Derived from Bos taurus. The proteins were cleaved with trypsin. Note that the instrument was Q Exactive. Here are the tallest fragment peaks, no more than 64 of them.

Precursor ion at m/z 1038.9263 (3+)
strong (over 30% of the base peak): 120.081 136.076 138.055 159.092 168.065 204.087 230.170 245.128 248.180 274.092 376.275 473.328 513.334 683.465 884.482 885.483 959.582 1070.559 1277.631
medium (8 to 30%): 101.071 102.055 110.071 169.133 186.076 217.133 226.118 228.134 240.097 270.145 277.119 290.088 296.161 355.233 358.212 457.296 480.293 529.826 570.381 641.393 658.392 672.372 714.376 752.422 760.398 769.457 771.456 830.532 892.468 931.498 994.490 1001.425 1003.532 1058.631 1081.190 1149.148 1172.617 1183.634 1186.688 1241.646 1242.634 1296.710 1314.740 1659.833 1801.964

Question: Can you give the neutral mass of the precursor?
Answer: Multiplying (m/z − 1.00728) by 3 gives a neutral mass of 3113.757 Da.

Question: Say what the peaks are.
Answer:
y1: 376.275
y2: 513.334
y3: 641.393
y4: 769.457
y5: 884.482
y6: 1070.559
y7: 1183.634
y8: 1296.710
b2: 457.296
b3: 570.381
b4: 683.465
b5: 830.532
b6: 959.582
b7: 1058.631
b8: 1186.688
b9: 1314.740
y4-NH3: 752.422
int PF-CO: 217.133
int QP: 226.118
int VQ: 228.134
int PF: 245.128
int FE: 277.119
int PFL: 358.212
imm Q: 101.071
imm E: 102.055
imm H: 110.071
imm F: 120.081
imm W: 159.092
tag ion: 230.170
y5 M+1: 885.483

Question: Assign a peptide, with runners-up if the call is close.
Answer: [+229.1629]-NLLLFEVQQPFLFLLWDQQHK[+229.1629] [secure]